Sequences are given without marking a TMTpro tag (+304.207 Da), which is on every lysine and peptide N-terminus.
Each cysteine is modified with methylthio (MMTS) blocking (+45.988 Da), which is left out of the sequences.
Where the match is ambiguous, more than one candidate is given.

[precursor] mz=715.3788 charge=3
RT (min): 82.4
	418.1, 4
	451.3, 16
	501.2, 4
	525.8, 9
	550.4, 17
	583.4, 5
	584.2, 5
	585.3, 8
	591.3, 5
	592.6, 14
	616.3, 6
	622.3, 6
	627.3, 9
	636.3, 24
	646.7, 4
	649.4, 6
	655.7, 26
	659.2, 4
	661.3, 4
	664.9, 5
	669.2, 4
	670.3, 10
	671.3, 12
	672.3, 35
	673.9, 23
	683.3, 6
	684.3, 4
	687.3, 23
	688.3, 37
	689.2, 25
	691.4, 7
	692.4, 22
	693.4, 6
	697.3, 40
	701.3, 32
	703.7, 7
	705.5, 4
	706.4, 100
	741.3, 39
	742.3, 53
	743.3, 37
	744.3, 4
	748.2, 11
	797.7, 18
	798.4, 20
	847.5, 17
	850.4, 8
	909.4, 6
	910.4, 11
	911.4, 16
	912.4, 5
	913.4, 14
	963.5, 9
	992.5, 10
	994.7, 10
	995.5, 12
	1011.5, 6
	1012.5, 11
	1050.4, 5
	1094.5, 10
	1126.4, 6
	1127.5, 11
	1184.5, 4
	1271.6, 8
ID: MLTEAIMHDCVVK
Posterior probability: 99%
Modified residues: only the fixed ones | Explained intensity: 22% | Bond coverage: 9 of 12 | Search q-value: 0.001
Peak annotations: b9++ at 673.9, y4+ or y11++ at 798.4, b11++ at 797.7, y2+ at 550.4, b12++ at 847.5, y1+ at 451.3, y5+ at 913.4, b10++ or y10++ at 748.2, b7+ at 1094.5, y6++ at 525.8, b6+ at 963.5, b5+ at 850.4, b8++ at 616.3, y9++ at 683.3, a3+ at 622.3, y3+ at 649.4, y7++ at 591.3, y6+ at 1050.4, b9-H2O++ at 664.9

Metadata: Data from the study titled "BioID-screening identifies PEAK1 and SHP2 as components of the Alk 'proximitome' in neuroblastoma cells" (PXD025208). Origin (species): Homo sapiens. Sample details: strain: neuroblastoma cell line expressing inducible ALK-BirA*; material: cells; extract: streptavidin pull-down of biotinylated proteins. For digestion, trypsin was used. MS/MS on Orbitrap Fusion Lumos, fragmentation by CID. Fragments were measured at unit resolution, so match them within 0.5 m/z.